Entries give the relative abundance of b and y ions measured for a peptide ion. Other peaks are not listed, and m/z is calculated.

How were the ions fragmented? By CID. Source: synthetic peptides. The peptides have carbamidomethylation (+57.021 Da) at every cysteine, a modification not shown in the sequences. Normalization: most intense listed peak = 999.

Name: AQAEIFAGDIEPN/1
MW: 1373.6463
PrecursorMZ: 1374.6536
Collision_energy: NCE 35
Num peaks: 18
400.183 2 b(4)+
472.240 2 y(4)+
513.267 11 b(5)+
587.267 5 y(5)+
644.289 10 y(6)+
660.335 33 b(6)+
715.326 29 y(7)+
731.372 61 b(7)+
788.394 30 b(8)+
862.394 59 y(8)+
903.421 155 b(9)+
975.478 17 y(9)+
1016.505 340 b(10)+
1104.521 7 y(10)+
1145.547 999 b(11)+
1175.558 12 y(11)+
1242.600 26 b(12)+
1303.616 1 y(12)+

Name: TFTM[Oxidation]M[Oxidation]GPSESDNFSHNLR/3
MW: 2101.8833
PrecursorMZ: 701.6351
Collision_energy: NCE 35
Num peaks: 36
249.123 85 b(2)+
270.156 12 y(4)++
288.203 22 y(2)+
313.672 37 y(5)++
350.171 32 b(3)+
387.206 23 y(6)++
402.246 37 y(3)+
444.228 102 y(7)++
497.206 32 b(4)+
539.305 61 y(4)+
545.257 109 y(9)++
626.337 196 y(5)+
644.242 77 b(5)+
653.295 39 y(11)++
701.821 9 y(12)++
730.332 552 y(13)++
773.405 28 y(6)+
803.849 551 y(14)++
851.330 6 b(15)++
877.367 345 y(15)++
885.348 13 b(8)+
887.448 55 y(7)+
927.891 999 y(16)++
964.893 5 b(17)++
1002.475 16 y(8)+
1014.391 6 b(9)+
1089.507 20 y(9)+
1101.423 1 b(10)+
1216.450 18 b(11)+
1218.550 4 y(10)+
1305.582 1 y(11)+
1330.493 7 b(12)+
1402.635 1 y(12)+
1459.656 9 y(13)+
1477.561 2 b(13)+
1564.593 1 b(14)+

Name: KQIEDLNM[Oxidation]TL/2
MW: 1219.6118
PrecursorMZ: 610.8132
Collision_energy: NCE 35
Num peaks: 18
233.150 279 y(2)+
257.161 29 b(2)+
364.203 18 b(6)++
370.245 188 b(3)+
380.185 128 y(3)+
421.224 10 b(7)++
494.228 465 y(4)+
499.287 296 b(4)+
545.266 999 b(9)++
614.314 18 b(5)+
722.339 191 y(6)+
727.398 454 b(6)+
841.441 213 b(7)+
851.382 196 y(7)+
964.466 50 y(8)+
988.477 593 b(8)+
1089.525 31 b(9)+
1092.524 9 y(9)+